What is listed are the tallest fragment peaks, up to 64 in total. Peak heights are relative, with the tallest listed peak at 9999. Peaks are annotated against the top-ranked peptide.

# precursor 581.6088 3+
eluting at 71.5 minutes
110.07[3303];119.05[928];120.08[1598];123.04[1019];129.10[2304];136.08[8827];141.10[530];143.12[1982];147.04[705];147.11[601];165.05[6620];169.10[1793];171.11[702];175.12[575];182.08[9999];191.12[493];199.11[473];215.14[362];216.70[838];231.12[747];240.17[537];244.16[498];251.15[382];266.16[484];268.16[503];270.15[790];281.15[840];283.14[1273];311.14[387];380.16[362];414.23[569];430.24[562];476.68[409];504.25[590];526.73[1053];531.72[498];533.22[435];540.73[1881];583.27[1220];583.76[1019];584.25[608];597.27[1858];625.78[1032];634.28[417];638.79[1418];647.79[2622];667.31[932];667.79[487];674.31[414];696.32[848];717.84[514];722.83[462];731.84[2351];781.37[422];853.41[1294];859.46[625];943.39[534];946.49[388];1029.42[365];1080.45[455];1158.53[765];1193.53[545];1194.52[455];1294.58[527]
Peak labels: 110.07: Imm-H, 136.08: Imm-Y, 141.10: PA-CO internal, 143.12: AV-CO internal, 169.10: PA internal, 171.11: AV internal, 182.08: y1, 199.11: TP internal, 215.14: LT internal, 251.15: HL internal, 266.16: b2, 268.16: PAV internal, 270.15: TPA internal, 281.15: y2, 531.72: b9-H2O++, 540.73: b9++, 597.27: b10++, 638.79: b11-H2O++, 647.79: b11++, 696.32: b12++, 722.83: b13-H2O++, 731.84: b13++, 781.37: b14++, 943.39: b8, 1080.45: b9, 1193.53: b10, 1294.58: b11
Candidate peptides:
  KHNNC(+57.02)MASHLTPAVY	0.99
Chemical formula: C74H115N23O22S2 | Monoisotopic mass: 1741.8028 Da | Error: +1.0 ppm | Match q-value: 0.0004 | Protein: Creatine kinase U-type, mitochondrial (CKMT1A, P12532) | Taxon: Homo sapiens | Termini: one end was not made by the enzyme

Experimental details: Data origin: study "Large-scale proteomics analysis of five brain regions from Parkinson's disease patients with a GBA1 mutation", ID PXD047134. Derived from Homo sapiens. Sample details: material: brain tissue; clinical group: idiopathic Parkinson's disease. Digestion protease: trypsin. MS instrument: Q Exactive HF | fragmentation: HCD.